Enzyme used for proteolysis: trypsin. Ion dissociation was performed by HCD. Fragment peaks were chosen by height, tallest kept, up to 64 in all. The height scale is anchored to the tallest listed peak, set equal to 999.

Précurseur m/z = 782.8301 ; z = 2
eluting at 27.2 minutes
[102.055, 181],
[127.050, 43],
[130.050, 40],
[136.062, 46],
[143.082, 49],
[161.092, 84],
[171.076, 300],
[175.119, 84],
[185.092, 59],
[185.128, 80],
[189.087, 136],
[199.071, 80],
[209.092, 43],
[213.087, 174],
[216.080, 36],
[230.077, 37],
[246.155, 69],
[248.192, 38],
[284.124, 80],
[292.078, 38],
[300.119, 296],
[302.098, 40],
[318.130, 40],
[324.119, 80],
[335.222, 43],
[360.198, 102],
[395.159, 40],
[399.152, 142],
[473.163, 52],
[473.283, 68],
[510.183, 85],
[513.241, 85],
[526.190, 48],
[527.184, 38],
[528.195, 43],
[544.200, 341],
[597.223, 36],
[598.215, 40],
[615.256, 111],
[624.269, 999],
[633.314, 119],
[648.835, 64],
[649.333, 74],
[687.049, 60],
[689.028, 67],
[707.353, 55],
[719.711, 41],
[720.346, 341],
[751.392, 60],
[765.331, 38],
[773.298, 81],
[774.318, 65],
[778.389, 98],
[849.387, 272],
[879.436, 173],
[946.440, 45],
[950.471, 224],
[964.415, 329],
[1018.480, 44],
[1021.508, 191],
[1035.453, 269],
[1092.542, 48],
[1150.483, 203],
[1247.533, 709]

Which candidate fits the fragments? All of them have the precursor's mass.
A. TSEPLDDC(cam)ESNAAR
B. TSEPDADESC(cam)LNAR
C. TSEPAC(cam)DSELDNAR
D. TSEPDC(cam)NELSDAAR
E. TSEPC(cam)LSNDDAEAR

B fits best.

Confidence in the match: confident
Peak annotations:
mz,ion
102.055,imm. E
161.092,a2
171.076,b2-H2O
175.119,y1
185.092,internal-PD-CO
189.087,b2
213.087,internal-PD
246.155,y2
284.124,internal-PDA
300.119,b3-H2O
302.098,internal-DAD
318.130,b3
360.198,y3
399.152,internal-PDAD
473.283,y4
528.195,internal-PDADE
624.269,y11 2+
633.314,y5
720.346,y6
774.318,prec-NH3 2+
849.387,y7
964.415,y8
1035.453,y9
1150.483,y10
1247.533,y11